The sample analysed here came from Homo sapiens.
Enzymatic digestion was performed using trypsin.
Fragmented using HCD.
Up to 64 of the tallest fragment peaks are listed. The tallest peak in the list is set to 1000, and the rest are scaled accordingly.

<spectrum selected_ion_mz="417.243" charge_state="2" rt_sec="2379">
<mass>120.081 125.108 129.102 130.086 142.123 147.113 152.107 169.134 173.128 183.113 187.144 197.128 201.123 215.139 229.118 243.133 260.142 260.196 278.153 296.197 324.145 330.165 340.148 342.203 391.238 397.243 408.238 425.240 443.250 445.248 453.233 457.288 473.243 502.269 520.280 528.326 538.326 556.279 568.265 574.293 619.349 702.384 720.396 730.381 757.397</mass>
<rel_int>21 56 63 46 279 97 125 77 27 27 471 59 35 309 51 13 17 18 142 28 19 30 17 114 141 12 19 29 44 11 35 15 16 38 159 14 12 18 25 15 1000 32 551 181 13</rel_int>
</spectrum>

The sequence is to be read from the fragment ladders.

Precursor m/z 417.243, charge 2+, neutral mass 832.471 Da.

The y-ion series, read from the C-terminus, with a start of 19.018 (water plus a proton):
y1 147.113: +128.095 = K
y2 278.153: +131.040 = M
y3 391.238: +113.085 = L/I
y4 520.280: +129.042 = E
y5 619.349: +99.069 = V
y6 720.396: +101.047 = T
From the last y ion to the intact peptide (MH+): 113.08 = L/I

b ions in order from the N-terminus, measured from a proton (1.007):
b2 215.139: +214.132 = a gap, perhaps L/I + T
b4 443.250: +228.111 = a gap, perhaps D + L/I, or E + V, or M + P
Mass difference, last b ion to MH+ minus H2O: 372.22 = an unassigned stretch

LTVELMK is the matched peptide, and its calculated mass is 832.473 Da. The mass differences alone cannot distinguish L from I.

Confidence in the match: confident
Fragment assignments: y5 619.35 | y6 720.40 | a2 187.14 | b2 215.14 | y4 520.28 | y2 278.15 | y3 391.24 | int. VEL 342.20 | y1 147.11 | y1-18 129.10 | b2-18 197.13 | int. VE 229.12 | y1-17 130.09 | b4 443.25 | y4-18 502.27 | int. TV 201.12 | y6-18 702.38 | int. TVE 330.17 | b4-18 425.24 | b3-18 296.20 | int. TV-28 173.13 | int. TV-18 183.11 | prec-18(2+) 408.24 | y2-18 260.14 | int. VELM 473.24 | int. EL 243.13 | b5-18 538.33